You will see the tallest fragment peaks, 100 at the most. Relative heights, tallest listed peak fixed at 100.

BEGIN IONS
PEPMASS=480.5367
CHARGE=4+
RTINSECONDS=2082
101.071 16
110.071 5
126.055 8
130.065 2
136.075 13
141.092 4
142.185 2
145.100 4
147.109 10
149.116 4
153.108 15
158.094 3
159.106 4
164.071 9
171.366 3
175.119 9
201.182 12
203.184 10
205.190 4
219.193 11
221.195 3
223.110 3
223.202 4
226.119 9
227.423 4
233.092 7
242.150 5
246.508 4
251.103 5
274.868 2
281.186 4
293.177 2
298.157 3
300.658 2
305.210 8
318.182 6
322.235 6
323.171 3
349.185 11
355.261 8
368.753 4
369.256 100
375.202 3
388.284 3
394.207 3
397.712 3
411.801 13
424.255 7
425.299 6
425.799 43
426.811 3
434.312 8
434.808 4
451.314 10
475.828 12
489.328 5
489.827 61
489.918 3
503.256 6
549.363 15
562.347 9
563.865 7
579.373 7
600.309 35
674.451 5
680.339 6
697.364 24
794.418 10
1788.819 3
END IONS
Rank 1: (itraq8)-K(itraq8)IQFPPPQAER
Match probability: 99%
Formula: C74[13C]14H143N23[15N]2O22
Calculated monoisotopic mass: 1918.1250 Da
Error: -3.8 ppm
Explained intensity: 54%
Bonds covered: 9 of 10
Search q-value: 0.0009
Measured neutral mass: 1918.118 Da
Order taken from the database: A9-E10
Marked peaks:
| m/z | ion |
|---|---|
| 101.07 | Imm-Q |
| 158.09 | y1-NH3 |
| 175.12 | y1 |
| 226.12 | PQ internal |
| 242.15 | IQ internal |
| 300.66 | y5^2+ |
| 305.21 | whole tag |
| 323.17 | PPQ internal |
| 349.19 | y6^2+ |
| 369.26 | b1^2+ |
| 375.20 | y3 |
| 394.21 | PPQA internal |
| 397.71 | y7^2+ |
| 425.80 | b2^2+ |
| 489.83 | b3^2+ |
| 503.26 | y4 |
| 600.31 | y5 |
| 680.34 | y6-NH3 |
| 697.36 | y6 |
| 794.42 | y7 |

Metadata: The analysed material came from Capra hircus. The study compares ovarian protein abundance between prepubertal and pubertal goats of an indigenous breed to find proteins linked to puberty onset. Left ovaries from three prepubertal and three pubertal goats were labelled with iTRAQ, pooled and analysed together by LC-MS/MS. Conditions of this sample: strain: Anhui white goat; material: ovary; itraq mix: prepubertal and pubertal ovaries. Cleaved with trypsin. The data come from Q Exactive HF.